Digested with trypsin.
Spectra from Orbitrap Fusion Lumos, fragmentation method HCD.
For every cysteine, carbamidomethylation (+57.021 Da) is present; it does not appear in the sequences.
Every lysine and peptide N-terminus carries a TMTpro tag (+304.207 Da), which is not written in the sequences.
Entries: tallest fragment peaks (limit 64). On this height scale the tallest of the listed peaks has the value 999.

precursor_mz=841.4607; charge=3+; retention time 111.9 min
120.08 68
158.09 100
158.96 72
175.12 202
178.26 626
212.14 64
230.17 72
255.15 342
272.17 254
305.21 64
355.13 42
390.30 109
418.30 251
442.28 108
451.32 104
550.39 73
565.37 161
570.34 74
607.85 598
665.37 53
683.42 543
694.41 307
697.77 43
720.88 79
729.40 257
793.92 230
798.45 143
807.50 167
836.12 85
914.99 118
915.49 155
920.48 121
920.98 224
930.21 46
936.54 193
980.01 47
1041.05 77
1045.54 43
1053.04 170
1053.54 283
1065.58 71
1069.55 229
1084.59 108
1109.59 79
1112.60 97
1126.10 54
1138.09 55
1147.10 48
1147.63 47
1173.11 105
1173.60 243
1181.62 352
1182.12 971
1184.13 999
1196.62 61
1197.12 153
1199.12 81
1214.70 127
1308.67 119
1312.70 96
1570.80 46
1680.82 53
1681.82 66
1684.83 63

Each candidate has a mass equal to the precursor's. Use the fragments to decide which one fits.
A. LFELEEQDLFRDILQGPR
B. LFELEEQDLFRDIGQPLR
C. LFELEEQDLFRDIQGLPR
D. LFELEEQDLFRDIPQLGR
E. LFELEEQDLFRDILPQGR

LFELEEQDLFRDIQGLPR, option C. Matching the b and y ions to the spectrum gives 21 for A, 20 for B, 24 for C, 19 for D and 19 for E.

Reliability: 0.99
Fragment matches:
175.12 → y1
272.17 → y2
442.28 → y4
570.34 → y5
683.42 → y6
798.45 → y7
1214.70 → y10
607.85 → y10 2+
665.37 → y11 2+
729.40 → y12 2+
793.92 → y13 2+
914.99 → y15 2+
1053.04 → y17 2+
418.30 → b1
565.37 → b2
694.41 → b3
807.50 → b4
936.54 → b5
1065.58 → b6
1308.67 → b8
920.48 → b12 2+
1041.05 → b14 2+
1069.55 → b15 2+
1126.10 → b16 2+
158.09 → y1-NH3
255.15 → y2-NH3
1084.59 → y9-NH3
1312.70 → y11-NH3
720.88 → y12-NH3 2+
390.30 → a1
120.08 → imm. F
305.21 → tag ion
915.49 → y15 2+ M+1
920.98 → b12 2+ M+1
1053.54 → y17 2+ M+1